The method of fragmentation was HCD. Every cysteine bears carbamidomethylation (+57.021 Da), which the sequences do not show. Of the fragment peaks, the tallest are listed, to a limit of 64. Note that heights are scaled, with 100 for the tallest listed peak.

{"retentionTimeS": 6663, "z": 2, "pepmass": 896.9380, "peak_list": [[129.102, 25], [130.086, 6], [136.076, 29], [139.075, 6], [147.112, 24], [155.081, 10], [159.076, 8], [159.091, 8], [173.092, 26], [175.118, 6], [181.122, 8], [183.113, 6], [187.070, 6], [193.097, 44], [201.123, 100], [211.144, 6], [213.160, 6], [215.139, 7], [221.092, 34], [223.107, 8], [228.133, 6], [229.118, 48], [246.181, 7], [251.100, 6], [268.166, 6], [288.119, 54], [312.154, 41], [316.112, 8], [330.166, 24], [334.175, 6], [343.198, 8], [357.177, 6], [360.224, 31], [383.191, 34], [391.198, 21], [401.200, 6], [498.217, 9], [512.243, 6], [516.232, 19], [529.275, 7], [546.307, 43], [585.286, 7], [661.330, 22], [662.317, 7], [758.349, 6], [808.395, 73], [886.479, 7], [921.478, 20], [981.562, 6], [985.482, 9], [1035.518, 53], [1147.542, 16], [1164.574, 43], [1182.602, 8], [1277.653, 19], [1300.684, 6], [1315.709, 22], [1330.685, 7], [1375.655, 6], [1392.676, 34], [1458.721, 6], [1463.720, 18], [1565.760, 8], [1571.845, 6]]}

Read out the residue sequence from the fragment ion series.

The neutral mass is 1791.861 Da for the 2+ precursor at m/z 896.9380.

We read the y series from the C-terminus, starting from water plus a proton (19.018):
y1 147.112: +128.094 = K
y2 246.181: +99.069 = V
y3 360.224: +114.043 = N
y4 546.307: +186.083 = W
y5 661.330: +115.023 = D
y6 808.395: +147.065 = F
y7 921.478: +113.083 = L/I
y8 1035.518: +114.040 = N
y9 1164.574: +129.056 = E
y10 1277.653: +113.079 = L/I
y11 1392.676: +115.023 = D
y12 1463.720: +71.044 = A
Difference between MH+ and the last y ion: 329.15 = unidentified residues

b series, reading in from the N-terminus, initial value a proton (1.007):
b2 229.118: +228.111 = tentatively D + L/I, or E + V, or M + P, order unknown
b3 330.166: +101.048 = T
b4 401.200: +71.034 = A
b5 516.232: +115.032 = D
b7 758.349: +242.117 = tentatively E + L/I, or N + Q, order unknown
b9 985.482: +227.133 = tentatively A + R, or L/I + N, or Q + V, order unknown

Partial sequence: <228.111>TADLENLFDWNVK. I and L are not distinguished.

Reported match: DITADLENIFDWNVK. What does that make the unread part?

- DI: calculated 228.111, observed 228.111
The peptide's calculated mass is 1791.868 Da.

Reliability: high
Peak labels:
* 147.112 = y1
* 246.181 = y2
* 360.224 = y3
* 546.307 = y4
* 661.330 = y5
* 808.395 = y6
* 921.478 = y7
* 1035.518 = y8
* 1164.574 = y9
* 1277.653 = y10
* 1392.676 = y11
* 1463.720 = y12
* 229.118 = b2
* 330.166 = b3
* 401.200 = b4
* 516.232 = b5
* 758.349 = b7
* 985.482 = b9
* 129.102 = y1-H2O
* 130.086 = y1-NH3
* 343.198 = y3-NH3
* 529.275 = y4-NH3
* 1147.542 = y9-NH3
* 1375.655 = y11-NH3
* 312.154 = b3-H2O
* 383.191 = b4-H2O
* 498.217 = b5-H2O
* 201.123 = a2
* 155.081 = internal-TA-H2O
* 159.076 = internal-AD-CO
* 173.092 = internal-TA
* 187.070 = internal-AD
* 215.139 = internal-IT
* 228.133 = internal-NI
* 288.119 = internal-TAD
* 357.177 = internal-LEN
* 159.091 = imm(W)